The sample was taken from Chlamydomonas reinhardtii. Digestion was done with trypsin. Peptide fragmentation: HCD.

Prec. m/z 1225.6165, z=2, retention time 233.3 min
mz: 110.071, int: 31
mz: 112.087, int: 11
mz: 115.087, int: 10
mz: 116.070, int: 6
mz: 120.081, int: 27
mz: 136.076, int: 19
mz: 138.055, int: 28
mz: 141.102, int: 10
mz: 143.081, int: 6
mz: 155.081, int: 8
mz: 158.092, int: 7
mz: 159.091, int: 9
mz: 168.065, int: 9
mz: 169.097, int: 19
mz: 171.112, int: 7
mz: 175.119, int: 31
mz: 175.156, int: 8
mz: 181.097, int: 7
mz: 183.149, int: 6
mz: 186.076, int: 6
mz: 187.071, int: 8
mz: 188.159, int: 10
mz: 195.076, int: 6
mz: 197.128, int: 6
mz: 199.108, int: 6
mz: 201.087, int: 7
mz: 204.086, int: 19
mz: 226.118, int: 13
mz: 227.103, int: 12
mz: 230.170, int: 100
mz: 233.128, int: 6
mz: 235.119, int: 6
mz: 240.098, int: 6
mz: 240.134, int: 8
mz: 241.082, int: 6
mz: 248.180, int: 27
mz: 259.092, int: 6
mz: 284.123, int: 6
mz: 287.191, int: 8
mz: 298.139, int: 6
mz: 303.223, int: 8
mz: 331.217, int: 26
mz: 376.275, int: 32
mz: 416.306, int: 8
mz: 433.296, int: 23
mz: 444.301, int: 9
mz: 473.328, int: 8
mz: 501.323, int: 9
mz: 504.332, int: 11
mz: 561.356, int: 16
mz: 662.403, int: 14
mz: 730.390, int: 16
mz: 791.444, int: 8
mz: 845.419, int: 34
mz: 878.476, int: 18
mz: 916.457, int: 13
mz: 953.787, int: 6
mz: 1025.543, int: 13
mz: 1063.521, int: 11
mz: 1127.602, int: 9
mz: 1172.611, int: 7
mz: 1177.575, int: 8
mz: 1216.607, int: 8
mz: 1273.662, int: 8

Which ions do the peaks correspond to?
376.28 (y1 +K[+229.1629]); 433.30 (y2 +G); 504.33 (y3 +A); 561.36 (y4 +G); 662.40 (y5 +T); 791.44 (y6 +E); 878.48 (y7 +S); 1025.54 (y8 +F); 1172.61 (y9 +F); 1273.66 (y10 +T); 331.22 (b1 +[+229.1629]-T); 444.30 (b2 +I); 501.32 (b3 +G); 730.39 (b6 +GGD); 845.42 (b7 +D); 916.46 (b8 +A); 1063.52 (b9 +F); 1177.58 (b10 +N); 303.22 (a1); 416.31 (a2); 473.33 (a3); 1216.61 (parent-H2O 2+); 120.08 (immonium F); 230.17 (tag ion)

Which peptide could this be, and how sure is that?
{"[+229.1629]-TIGGGDDAFNTFFSETGAGK[+229.1629]": "very high, 99%"}